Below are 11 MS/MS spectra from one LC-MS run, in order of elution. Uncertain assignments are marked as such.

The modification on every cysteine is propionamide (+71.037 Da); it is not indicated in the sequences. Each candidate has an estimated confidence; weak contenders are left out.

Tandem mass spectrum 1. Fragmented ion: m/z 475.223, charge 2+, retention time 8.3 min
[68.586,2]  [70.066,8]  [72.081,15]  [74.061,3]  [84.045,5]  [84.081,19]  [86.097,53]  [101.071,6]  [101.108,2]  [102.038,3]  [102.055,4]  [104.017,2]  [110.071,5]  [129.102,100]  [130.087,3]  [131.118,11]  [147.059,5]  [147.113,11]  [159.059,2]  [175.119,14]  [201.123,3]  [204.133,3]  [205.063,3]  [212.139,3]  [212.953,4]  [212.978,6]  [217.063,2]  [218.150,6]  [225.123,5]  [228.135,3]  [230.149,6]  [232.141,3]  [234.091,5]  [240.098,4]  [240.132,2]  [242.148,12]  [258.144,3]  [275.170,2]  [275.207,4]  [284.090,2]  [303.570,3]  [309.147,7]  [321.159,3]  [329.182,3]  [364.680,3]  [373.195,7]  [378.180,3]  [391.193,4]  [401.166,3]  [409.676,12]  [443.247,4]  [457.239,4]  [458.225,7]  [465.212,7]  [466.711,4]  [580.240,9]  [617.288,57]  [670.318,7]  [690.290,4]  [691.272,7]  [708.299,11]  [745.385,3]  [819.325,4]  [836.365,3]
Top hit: IQQDSGCK, probability 99%
Modified residues: only the fixed ones
Calculated mass: 948.4335 Da
Fragment matches: imm(Q-NH3) (84.045); imm(K-NH3) (84.081); imm(L/I) (86.097); imm(Q) (101.071); imm(K) (101.108); y1-H2O+ (129.102); y1-NH3+ (130.087); y1+ (147.113); b2-NH3+ (225.123); b2+ (242.148); y2+ (321.159); y3+ (378.180); y7-H2O++ (409.676); y4+ (465.212); p-NH3++ (466.711); y5+ (580.240); y6-H2O+ (690.290); y6-NH3+ (691.272); y6+ (708.299); y7-NH3+ (819.325)

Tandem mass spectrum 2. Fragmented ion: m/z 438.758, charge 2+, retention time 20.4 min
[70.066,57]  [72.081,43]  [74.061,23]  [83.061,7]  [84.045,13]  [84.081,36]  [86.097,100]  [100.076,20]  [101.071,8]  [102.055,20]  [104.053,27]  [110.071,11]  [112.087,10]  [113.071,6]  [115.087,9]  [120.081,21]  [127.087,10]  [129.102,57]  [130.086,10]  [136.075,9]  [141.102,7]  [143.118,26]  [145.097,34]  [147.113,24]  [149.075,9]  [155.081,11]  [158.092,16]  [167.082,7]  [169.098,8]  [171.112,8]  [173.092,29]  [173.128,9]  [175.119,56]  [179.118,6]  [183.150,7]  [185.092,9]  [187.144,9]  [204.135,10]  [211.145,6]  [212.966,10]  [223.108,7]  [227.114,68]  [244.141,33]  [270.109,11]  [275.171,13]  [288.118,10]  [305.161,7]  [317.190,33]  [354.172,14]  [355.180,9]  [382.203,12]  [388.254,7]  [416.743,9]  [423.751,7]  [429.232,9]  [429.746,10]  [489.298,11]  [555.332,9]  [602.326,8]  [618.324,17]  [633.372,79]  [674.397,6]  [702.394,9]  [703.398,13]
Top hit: SRPLTFR, probability 80%
Fragment matches: imm(P) (70.066); imm(T) (74.061); imm(L/I) (86.097); imm(R-NH3) (112.087); imm(F) (120.081); y1-NH3+ (158.092); y1+ (175.119); int(PL-CO) (183.150); int(PL) (211.145); b2-NH3+ (227.114); b2+ (244.141); y2-NH3+ (305.161); y5++ (317.190); y5+ (633.372); a6+ (674.397); b6+ (702.394)

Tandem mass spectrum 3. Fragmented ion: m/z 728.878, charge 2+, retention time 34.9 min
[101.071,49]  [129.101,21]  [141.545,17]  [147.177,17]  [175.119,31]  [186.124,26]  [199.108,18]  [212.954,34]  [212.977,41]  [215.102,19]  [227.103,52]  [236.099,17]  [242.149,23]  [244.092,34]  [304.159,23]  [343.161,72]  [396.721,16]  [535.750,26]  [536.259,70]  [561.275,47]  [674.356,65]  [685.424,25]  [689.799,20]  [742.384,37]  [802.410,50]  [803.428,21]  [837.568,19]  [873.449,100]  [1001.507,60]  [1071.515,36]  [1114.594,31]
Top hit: VDQLQAQLSNQGR, probability 99%
Modified residues: none
Calculated mass: 1455.7430 Da
Fragment matches: imm(Q) (101.071); y1+ (175.119); b2+ (215.102); int(QL) (242.149); int(DQ) (244.092); b3+ (343.161); y5+ (561.275); y6+ (674.356); y7+ (802.410); y8+ (873.449); y9+ (1001.507); y10+ (1114.594)

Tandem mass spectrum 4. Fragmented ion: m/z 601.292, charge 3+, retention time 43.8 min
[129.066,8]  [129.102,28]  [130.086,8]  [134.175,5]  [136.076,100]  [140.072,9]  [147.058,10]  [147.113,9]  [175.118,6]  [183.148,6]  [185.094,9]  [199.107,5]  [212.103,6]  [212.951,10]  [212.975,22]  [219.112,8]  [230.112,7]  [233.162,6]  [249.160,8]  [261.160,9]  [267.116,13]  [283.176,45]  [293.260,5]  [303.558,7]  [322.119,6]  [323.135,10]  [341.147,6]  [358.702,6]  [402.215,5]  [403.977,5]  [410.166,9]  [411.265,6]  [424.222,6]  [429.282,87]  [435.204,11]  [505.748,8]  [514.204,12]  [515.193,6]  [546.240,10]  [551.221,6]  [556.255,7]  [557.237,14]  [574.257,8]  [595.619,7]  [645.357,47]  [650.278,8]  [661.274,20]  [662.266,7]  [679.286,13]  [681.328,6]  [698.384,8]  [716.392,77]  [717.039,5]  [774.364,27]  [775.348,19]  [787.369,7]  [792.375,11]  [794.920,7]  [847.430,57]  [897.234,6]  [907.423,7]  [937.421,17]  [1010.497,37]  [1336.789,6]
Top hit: QTQCFLYMASEPGKK, probability 99%
Modified residues: only the fixed ones
Calculated mass: 1800.8539 Da
Fragment matches: y1-H2O+ (129.102); y1-NH3+ (130.086); imm(Y) (136.076); y1+ (147.113); b2-H2O+ (212.103); b2+ (230.112); int(FL) (261.160); int(PGK) (283.176); b3-NH3+ (341.147); y7++ (358.702); y8++ (424.222); y4+ (429.282); int(CFL) (435.204); y9++ (505.748); b4-H2O+ (514.204); b4-NH3+ (515.193); p-NH3+++ (595.619); y6+ (645.357); b5-H2O+ (661.274); b5-NH3+ (662.266); b5+ (679.286); y7-H2O+ (698.384); y7+ (716.392); b6-H2O+ (774.364); b6-NH3+ (775.348); b6+ (792.375); y8+ (847.430); b7-H2O+ (937.421); y9+ (1010.497)

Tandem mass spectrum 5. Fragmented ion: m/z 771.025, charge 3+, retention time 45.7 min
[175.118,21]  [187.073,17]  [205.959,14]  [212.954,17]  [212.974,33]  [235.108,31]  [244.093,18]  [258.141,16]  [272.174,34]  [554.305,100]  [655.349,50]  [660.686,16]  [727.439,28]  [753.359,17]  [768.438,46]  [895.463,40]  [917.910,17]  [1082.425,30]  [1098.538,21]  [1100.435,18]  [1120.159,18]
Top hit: DAEVHCDSATISNELTPANPR, probability 90%
Modified residues: only the fixed ones
Calculated mass: 2310.0546 Da
Fragment matches: y1+ (175.118); b2+ (187.073); int(NE) (244.093); y2+ (272.174); y5+ (554.305); y6+ (655.349); y7+ (768.438); b10-H2O+ (1082.425); y10+ (1098.538); b10+ (1100.435)

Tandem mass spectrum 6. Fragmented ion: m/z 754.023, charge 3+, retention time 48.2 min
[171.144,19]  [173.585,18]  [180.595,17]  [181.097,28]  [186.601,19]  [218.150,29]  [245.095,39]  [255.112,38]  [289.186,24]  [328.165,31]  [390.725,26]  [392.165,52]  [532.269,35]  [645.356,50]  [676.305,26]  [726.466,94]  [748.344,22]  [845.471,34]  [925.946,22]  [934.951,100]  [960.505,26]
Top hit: M(+15.99)PFPVNHGTSSEDSLLQDAAK, probability 90%
Modified residues: oxidation on M1
Calculated mass: 2259.0478 Da
Fragment matches: b2-CH4SO+ (181.097); y2+ (218.150); b2+ (245.095); y3+ (289.186); b3-CH4SO+ (328.165); b3+ (392.165); y5+ (532.269); y6+ (645.356); p-NH3+++ (748.344); y8+ (845.471); y18-H2O++ (925.946); y18++ (934.951); y9+ (960.505)

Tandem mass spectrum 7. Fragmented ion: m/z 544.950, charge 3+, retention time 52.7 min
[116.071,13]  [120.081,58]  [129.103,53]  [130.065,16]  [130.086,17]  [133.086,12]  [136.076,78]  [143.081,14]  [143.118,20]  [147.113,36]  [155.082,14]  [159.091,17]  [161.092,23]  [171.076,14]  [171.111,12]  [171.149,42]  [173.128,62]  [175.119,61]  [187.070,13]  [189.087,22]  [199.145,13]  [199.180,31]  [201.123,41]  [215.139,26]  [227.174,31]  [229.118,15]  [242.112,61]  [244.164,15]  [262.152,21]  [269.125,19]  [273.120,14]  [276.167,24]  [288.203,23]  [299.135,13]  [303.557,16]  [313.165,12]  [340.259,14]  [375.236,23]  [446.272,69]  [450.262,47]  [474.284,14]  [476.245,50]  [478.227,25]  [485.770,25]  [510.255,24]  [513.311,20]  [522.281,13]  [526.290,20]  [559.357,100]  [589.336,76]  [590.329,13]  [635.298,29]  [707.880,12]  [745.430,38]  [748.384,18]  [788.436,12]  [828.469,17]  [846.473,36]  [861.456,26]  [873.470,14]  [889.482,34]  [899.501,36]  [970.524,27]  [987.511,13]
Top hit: SGQAGYVPGNILAETR, probability 90%
Modified residues: none
Calculated mass: 1631.8267 Da
Fragment matches: imm(Y) (136.076); y1+ (175.119); int(PGN) (269.125); b3+ (273.120); y2+ (276.167); y4+ (476.245); y9++ (485.770); y10-H2O++ (526.290); y5+ (589.336); y8+ (873.470); y9+ (970.524)

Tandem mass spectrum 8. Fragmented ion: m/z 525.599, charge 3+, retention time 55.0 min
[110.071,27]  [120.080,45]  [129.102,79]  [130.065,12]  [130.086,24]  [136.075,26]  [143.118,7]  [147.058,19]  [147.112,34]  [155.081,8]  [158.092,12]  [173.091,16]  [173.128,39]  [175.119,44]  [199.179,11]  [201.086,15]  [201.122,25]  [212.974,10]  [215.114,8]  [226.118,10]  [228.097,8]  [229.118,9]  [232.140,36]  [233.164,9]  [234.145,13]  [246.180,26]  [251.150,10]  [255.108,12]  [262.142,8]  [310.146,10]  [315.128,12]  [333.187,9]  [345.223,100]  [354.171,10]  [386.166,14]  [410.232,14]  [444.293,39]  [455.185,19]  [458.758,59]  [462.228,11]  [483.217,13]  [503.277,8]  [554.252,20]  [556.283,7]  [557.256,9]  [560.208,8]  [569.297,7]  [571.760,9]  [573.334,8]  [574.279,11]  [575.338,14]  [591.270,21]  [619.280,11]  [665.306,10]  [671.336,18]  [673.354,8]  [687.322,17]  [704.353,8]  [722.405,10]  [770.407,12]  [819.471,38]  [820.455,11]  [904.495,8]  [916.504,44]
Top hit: AENACVPPFTVEVK, probability 99%
Modified residues: only the fixed ones
Calculated mass: 1573.7810 Da
Fragment matches: imm(F) (120.080); y1-H2O+ (129.102); y1-NH3+ (130.086); y1+ (147.112); a2+ (173.091); b2+ (201.086); y2+ (246.180); b3+ (315.128); b4+ (386.166); y7++ (410.232); y8++ (458.758); b5+ (560.208); y5+ (575.338); int(PPFTVE) (671.336); int(PFTVEV) (673.354); y6+ (722.405); y8+ (916.504)
Another precursor seems to contribute: ILGADTSVDLEETGR/3 at m/z 525.93, with y1+ (175.119); y2+ (232.140); y3+ (333.187); y4+ (462.228); y5+ (591.270); y6+ (704.353)

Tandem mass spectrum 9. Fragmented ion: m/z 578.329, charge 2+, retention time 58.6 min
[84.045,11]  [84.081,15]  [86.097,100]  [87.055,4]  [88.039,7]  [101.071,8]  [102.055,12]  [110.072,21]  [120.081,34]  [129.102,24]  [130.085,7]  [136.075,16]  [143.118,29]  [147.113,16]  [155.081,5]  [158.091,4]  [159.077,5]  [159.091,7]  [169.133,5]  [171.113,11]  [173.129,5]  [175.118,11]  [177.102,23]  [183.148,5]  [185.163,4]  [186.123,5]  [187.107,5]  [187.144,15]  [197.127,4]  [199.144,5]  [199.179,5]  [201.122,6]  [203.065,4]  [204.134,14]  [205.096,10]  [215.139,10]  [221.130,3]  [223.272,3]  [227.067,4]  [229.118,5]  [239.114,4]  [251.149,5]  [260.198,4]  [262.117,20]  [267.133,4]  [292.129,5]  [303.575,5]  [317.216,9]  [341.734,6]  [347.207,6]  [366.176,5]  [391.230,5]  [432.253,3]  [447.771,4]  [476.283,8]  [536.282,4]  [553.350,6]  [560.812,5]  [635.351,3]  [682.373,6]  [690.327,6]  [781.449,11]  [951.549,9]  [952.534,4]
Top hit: GFGLVEHVLGK, probability 99%
Modified residues: none
Calculated mass: 1154.6448 Da
Fragment matches: imm(E-H2O) (84.045); imm(K-NH3) (84.081); imm(L/I) (86.097); imm(E) (102.055); imm(H) (110.072); imm(F) (120.081); y1-H2O+ (129.102); y1-NH3+ (130.085); int(GL-CO) (143.118); y1+ (147.113); int(GL) (171.113); a2+ (177.102); y2-H2O+ (186.123); y2-NH3+ (187.107); int(VE-CO) (201.122); y2+ (204.134); b2+ (205.096); int(VE) (229.118); b3+ (262.117); y3+ (317.216); int(VEH) (366.176); y7++ (391.230); y8++ (447.771); y9++ (476.283); y5+ (553.350); y7+ (781.449); y9+ (951.549); b9+ (952.534)

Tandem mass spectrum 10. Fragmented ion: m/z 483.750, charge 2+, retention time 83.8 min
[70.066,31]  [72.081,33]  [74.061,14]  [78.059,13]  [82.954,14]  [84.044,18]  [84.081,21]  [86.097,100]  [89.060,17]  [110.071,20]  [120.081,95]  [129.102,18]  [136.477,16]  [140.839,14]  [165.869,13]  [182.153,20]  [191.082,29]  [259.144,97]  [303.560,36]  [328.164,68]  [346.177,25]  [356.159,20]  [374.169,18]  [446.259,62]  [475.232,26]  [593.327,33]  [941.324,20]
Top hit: (-17.03)-QYVFAVEK, probability 90%
Modified residues: cyclisation to pyroglutamate on the N-terminus
Calculated mass: 965.4858 Da
Fragment matches: imm(V) (72.081); a1+ (84.044); imm(K-NH3) (84.081); imm(F) (120.081); y1-H2O+ (129.102); a3+ (346.177); b3-H2O+ (356.159); b3+ (374.169); y4+ (446.259); p-NH3++ (475.232); y5+ (593.327)

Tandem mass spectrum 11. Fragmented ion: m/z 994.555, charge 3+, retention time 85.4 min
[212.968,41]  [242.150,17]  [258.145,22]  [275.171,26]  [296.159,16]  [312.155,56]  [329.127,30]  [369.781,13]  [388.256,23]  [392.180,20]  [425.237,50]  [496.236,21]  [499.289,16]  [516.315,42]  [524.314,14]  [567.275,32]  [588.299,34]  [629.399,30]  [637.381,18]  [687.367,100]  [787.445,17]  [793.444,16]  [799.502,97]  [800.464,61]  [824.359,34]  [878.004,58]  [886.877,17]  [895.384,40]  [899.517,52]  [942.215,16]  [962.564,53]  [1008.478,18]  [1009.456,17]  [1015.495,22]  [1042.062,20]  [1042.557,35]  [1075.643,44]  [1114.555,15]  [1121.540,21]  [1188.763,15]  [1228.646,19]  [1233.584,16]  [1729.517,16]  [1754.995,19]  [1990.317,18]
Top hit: IVPVDIYVPGCPPTAEALLYGILQLQK, probability 90%
Modified residues: only the fixed ones
Calculated mass: 2980.6348 Da
Fragment matches: int(LQ) (242.150); y2-NH3+ (258.145); y2+ (275.171); int(PPT) (296.159); int(PVD) (312.155); int(PGC) (329.127); y3+ (388.256); int(DIY) (392.180); int(PVDI) (425.237); int(PPTAE) (496.236); y4-NH3+ (499.289); y4+ (516.315); b5+ (524.314); int(PPTAEA) (567.275); int(PVDIY) (588.299); y5+ (629.399); b6+ (637.381); int(PVDIYV) (687.367); y7+ (799.502); b7+ (800.464); y16++ (878.004); b8+ (899.517); y8+ (962.564); y19++ (1042.062); y19++ M+1 (1042.557); y9+ (1075.643); y16+ (1754.995)

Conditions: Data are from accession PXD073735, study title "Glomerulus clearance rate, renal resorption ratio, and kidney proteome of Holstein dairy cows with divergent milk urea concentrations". Sample organism: Bos taurus. Conditions of this sample: strain: German Holstein; material: kidney cortex and medulla; medium: total mixed ration, 15% crude protein. Cleaved with trypsin. MS/MS acquired on Q Exactive HF.